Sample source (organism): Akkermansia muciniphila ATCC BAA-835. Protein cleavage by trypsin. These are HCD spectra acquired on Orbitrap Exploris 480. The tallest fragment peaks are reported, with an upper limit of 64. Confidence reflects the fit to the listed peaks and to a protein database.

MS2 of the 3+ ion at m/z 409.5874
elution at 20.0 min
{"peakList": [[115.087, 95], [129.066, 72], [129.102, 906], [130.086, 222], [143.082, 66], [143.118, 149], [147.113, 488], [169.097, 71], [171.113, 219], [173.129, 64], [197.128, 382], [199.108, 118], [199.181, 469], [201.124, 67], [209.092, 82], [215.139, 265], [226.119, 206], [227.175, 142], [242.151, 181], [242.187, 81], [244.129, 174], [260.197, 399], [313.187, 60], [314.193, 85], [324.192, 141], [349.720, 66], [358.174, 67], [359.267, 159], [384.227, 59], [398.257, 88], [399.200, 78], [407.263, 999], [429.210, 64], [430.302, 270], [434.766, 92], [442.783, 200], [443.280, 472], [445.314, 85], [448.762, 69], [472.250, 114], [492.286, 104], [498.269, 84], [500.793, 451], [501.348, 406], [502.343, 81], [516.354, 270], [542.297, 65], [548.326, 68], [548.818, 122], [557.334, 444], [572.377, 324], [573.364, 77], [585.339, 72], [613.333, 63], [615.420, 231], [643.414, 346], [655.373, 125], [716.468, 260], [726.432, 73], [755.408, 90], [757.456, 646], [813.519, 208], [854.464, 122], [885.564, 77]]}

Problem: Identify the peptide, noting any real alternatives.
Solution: ILDKNAAAAVLK
Estimated confidence: 99%
Other possibilities: nothing close

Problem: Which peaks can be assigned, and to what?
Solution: 129.102: y1-18; 757.456: y8; 147.113: y1; 443.280: y9^2; 199.181: a2; 500.793: y10^2; 557.334: y11^2; 260.197: y2; 643.414: y7; 572.377: y6; 430.302: y4; 130.086: y1-17; 171.113: int AV; 242.151: int AAV; 244.129: int DK; 359.267: y3; 143.118: int AV-28; 227.175: b2; 324.192: b3-18; 655.373: b6; 548.818: y11-17^2; 115.087: int AA-28; 434.766: y9-17^2; 242.187: y2-18; 548.326: y11-18^2; 358.174: int DKN; 143.082: int AA; 429.210: int DKNA; 313.187: int AAAV
Likely also present: EIVAPTVAGLKK, 3+, precursor 409.26. Ions: 445.314: y4; 516.354: y5; 615.420: y6; 716.468: y7; 813.519: y8